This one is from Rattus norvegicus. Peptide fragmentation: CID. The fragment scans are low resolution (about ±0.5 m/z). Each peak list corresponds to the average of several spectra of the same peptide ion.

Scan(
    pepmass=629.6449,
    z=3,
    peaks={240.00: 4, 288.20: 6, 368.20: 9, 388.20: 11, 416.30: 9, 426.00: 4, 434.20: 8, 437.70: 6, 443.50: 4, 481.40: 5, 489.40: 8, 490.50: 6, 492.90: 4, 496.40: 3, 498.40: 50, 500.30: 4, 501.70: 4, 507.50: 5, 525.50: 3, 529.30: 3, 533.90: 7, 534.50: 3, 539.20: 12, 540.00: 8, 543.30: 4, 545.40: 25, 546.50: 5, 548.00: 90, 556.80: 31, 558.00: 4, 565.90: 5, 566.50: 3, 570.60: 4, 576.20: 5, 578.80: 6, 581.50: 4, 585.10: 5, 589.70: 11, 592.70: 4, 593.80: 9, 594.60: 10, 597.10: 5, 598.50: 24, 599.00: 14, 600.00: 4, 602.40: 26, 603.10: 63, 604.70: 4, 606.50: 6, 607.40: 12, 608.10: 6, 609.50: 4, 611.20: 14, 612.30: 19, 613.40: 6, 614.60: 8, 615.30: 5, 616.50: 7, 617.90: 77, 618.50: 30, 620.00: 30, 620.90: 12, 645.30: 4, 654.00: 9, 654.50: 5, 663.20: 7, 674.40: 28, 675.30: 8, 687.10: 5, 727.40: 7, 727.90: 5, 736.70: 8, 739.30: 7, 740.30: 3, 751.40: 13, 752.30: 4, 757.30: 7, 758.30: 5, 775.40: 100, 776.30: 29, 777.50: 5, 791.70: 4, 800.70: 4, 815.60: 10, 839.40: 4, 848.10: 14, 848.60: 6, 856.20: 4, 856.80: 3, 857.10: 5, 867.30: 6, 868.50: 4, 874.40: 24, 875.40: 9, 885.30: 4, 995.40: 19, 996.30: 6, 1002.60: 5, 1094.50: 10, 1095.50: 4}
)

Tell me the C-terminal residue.
Arginine, written R.

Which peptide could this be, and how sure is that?
EQQKQDQQVTEEQLR (99%)

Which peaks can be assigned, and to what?
288.20	y_2
416.30	y_3
545.40	y_4
674.40	y_5
775.40	y_6
388.20	y_6++
874.40	y_7
1002.60	y_8
751.40	y_12++
815.60	y_13++
885.30	b_7
556.80	b_9++
607.40	b_10++
368.20	b_3-H2O
995.40	b_8-H2O
498.40	b_8-H2O++
1094.50	b_9-H2O
548.00	b_9-H2O++
598.50	b_10-H2O++
848.10	b_14-H2O++
546.50	y_4 13C
675.30	y_5 13C
776.30	y_6 13C
875.40	y_7 13C
996.30	b_8-H2O 13C
1095.50	b_9-H2O 13C

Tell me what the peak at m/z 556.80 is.
m/z 556.80 = b_9++; the first 9 residues (EQQKQDQQV), charge 2+.

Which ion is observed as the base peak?
The peak at m/z 775.40 belongs to y_6, i.e. the last 6 residues (TEEQLR), charge 1+.

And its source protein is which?
Plasmalemma vesicle-associated protein (Plvap, Q9WV78), residues 204 to 218.